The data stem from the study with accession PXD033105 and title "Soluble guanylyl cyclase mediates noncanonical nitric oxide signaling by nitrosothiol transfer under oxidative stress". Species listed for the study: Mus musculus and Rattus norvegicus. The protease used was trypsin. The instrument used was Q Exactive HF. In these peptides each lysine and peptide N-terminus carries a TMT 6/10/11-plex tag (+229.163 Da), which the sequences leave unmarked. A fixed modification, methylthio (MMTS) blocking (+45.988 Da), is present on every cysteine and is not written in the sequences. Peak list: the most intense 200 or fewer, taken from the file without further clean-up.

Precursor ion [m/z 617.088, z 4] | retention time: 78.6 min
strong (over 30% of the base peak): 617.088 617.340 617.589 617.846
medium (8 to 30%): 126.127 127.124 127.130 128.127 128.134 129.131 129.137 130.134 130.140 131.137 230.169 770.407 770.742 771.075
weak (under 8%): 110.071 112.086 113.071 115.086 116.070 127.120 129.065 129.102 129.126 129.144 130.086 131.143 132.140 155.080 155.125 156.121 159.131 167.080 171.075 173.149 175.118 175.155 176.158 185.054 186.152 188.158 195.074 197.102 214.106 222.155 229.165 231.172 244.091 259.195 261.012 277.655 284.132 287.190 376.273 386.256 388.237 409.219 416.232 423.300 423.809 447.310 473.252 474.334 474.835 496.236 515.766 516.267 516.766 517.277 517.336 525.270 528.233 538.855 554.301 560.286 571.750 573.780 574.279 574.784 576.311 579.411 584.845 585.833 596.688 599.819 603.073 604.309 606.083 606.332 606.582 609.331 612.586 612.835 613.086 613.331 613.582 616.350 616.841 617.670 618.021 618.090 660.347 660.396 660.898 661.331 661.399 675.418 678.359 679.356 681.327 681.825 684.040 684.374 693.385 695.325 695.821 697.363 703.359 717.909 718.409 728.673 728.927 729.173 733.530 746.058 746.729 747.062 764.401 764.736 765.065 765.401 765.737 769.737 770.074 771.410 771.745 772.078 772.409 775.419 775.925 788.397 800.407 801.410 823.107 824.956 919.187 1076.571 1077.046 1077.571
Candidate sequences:
1. GETSGRVDDNEETIKK [0.99]
Chemical formula: C95[13C]12H180N25[15N]3O37; Calculated monoisotopic mass: 2464.3378 Da; Backbone bonds with an ion: 14 of 15; Observed mass: 2464.323 Da; Order taken from the database: N10-E11
Ion assignments:
376.273  y1 +K
733.530  y2 +K
423.809  y3++ +I
474.334  y4++ +T
538.855  y5++ +E
660.396  y7++ +NE
717.909  y8++ +D
775.419  y9++ +D
824.956  y10++ +V
684.040  y14+++
287.190  b1 +G
416.232  b2 +E
517.277  b3 +T
604.309  b4 +S
661.331  b5 +G
409.219  b6++ +R
516.267  b8++ +VD
573.780  b9++ +D
695.325  b11++ +NE
697.363  b15+++
800.407  b6-NH3
259.195  a1
388.237  a2
576.311  a4
612.586  p-H2O++++
612.835  p-NH3++++
617.088  p++++
112.086  R-NH3 immonium
230.169  tag ion
126.127  tag reporter
127.120  tag reporter
127.124  tag reporter
127.130  tag reporter
128.127  tag reporter
128.134  tag reporter
129.126  tag reporter
129.131  tag reporter
129.137  tag reporter
129.144  tag reporter
130.134  tag reporter
130.140  tag reporter
131.137  tag reporter
131.143  tag reporter
132.140  tag reporter 13C
231.172  tag ion 13C
474.835  y4++ 13C
516.766  b8++ 13C
574.279  b9++ 13C
574.784  b9++ 13C2
613.086  p-NH3++++ 13C
613.331  p-NH3++++ 13C2
613.582  p-NH3++++ 13C3
617.340  p++++ 13C
617.589  p++++ 13C2
660.898  y7++ 13C
661.399  y7++ 13C2
684.374  y14+++ 13C
695.821  b11++ 13C
718.409  y8++ 13C
775.925  y9++ 13C
801.410  b6-NH3 13C